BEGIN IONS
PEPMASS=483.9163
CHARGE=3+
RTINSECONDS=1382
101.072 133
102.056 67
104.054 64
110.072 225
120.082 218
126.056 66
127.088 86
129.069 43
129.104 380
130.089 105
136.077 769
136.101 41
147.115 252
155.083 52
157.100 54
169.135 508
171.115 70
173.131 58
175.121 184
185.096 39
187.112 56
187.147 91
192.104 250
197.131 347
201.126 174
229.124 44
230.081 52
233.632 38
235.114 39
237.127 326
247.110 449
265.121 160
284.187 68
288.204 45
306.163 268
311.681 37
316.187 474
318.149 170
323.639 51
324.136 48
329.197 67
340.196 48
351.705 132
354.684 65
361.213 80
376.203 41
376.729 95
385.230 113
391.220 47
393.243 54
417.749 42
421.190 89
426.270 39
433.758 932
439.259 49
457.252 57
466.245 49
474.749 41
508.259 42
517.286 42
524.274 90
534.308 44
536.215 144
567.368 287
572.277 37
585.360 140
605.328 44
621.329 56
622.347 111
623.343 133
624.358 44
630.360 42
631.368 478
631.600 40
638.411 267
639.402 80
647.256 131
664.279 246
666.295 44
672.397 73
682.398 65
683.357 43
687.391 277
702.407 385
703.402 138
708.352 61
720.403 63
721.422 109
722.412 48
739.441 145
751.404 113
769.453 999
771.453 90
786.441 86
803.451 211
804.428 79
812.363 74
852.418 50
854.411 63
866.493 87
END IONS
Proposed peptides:
1. KPTVFGGVQDDMR	90%
Elemental formula: C62H100N18O20S | Intensity explained: 14% | Bonds covered: 8 of 12 | Neutral mass: 1448.727 Da | Termini: one end was not made by the enzyme | Residues the ladder does not order: K1-V4, F5-G6
Labelled peaks: y1 (175.12) | y2 (306.16) | y3 (421.19) | y4 (536.22) | y5 (664.28) | b4 (426.27) | b6 (630.36) | b7 (687.39) | b8 (786.44) | y5-NH3 (647.26) | y5-H2O++ (323.64) | Imm-Q (101.07) | Imm-M (104.05) | Imm-F (120.08)

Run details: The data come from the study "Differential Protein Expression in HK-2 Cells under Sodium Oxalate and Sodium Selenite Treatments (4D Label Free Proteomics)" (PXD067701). The sample material stems from Homo sapiens. Sample details: strain: HK-2; material: cells. Peptides were produced with trypsin as the protease. Acquisition: HCD on Q Exactive.